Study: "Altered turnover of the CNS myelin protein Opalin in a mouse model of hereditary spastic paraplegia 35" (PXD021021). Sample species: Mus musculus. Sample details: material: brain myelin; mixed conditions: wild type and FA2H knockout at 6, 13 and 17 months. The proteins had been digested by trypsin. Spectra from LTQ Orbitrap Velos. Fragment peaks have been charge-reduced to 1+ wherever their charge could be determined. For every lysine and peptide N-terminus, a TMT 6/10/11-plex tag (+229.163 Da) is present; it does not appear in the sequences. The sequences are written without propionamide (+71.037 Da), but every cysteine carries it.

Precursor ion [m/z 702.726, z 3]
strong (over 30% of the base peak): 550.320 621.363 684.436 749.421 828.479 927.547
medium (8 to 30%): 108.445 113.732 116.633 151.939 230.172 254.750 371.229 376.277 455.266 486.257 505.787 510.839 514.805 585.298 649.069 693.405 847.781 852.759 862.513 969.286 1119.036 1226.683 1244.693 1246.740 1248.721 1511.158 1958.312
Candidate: VNQIGSVTESLQACK
Probability correct: 65%
Alternative assignments: VNQIGSVTESIQACK (30%)
The I/L forms fit the peaks equally well.
Labelled peaks for the leading candidate: 230.172 cleaved tag, 376.277 y1, 550.320 y2, 621.363 y3, 684.436 b4, 749.421 y4, 828.479 b6, 862.513 y5, 927.547 b7